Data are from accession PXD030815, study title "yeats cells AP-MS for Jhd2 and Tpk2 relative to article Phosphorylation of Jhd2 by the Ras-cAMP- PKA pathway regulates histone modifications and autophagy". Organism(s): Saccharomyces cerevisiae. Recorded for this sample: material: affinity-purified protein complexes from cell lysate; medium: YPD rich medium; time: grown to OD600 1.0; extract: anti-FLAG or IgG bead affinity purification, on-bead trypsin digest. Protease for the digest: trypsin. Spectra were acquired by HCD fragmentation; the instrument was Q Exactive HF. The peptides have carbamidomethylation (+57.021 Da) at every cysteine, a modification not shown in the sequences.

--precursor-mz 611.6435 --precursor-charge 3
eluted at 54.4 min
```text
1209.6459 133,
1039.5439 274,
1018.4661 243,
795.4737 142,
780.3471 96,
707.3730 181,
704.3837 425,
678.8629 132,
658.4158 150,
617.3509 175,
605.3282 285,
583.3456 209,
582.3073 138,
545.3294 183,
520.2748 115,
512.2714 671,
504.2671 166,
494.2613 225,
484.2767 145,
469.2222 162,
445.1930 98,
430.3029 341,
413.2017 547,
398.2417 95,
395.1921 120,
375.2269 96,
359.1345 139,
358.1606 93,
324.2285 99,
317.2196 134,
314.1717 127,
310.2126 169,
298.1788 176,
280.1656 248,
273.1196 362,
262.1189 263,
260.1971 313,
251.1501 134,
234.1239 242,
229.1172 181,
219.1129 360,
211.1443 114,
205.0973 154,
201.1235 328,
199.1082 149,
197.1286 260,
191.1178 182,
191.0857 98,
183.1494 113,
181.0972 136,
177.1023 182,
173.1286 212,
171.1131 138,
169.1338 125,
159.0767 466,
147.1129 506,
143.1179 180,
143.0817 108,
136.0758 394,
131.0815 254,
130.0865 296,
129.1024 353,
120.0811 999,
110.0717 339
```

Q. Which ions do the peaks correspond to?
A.
110.0717: imm(H)
120.0811: imm(F)
129.1024: y1-18
130.0865: y1-17
131.0815: a2
147.1129: y1
159.0767: b2
260.1971: y2
262.1189: internal GFG
273.1196: b3
317.2196: y3
358.1606: internal IDE
398.2417: y7^2
430.3029: y4
520.2748: y9^2
545.3294: y5
605.3282: y11^2
658.4158: y6
678.8629: y12^2
707.3730: y13^2
795.4737: y7
1039.5439: y9
1209.6459: y11

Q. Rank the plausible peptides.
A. TGNFGFGIDEHIDLGIK, high

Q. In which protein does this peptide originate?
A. Large ribosomal subunit protein uL5A (RPL11A, P0C0W9), residues 99 to 115; the same sequence is also encoded elsewhere (other genes: 1).

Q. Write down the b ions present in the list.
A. b2 and b3.

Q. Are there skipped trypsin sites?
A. No, none.